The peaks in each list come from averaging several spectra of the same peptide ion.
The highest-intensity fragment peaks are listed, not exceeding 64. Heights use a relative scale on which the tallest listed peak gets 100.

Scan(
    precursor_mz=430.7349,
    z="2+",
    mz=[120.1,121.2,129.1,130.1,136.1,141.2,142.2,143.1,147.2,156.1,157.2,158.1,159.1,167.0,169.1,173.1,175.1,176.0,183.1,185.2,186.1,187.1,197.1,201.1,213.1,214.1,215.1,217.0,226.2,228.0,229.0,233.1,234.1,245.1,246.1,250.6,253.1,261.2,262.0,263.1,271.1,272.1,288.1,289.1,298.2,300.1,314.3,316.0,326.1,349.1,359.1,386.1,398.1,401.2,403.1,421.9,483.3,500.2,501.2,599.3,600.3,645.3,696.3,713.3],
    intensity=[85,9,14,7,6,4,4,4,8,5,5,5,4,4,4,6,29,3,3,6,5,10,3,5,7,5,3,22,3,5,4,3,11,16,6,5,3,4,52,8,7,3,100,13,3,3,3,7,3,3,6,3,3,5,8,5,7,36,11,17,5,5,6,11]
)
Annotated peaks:
y1 +R	175.1
y2 +L	288.1
y3 +D	403.1
y4 +P	500.2
y5 +V	599.3
y6 +N	713.3
b2 +FN	262.0
y2-NH3	271.1
y6-NH3	696.3
b2-NH3	245.1
a2	234.1
y4 iso1	501.2
y5 iso1	600.3
First choice: FNVPDLR, probability 99%
Matched intensity: 46%
Bond coverage: 6 of 6

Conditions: Origin (species): Zea mays. The data were collected using HCD fragmentation. MS2 resolution: low (0.5 m/z tolerance).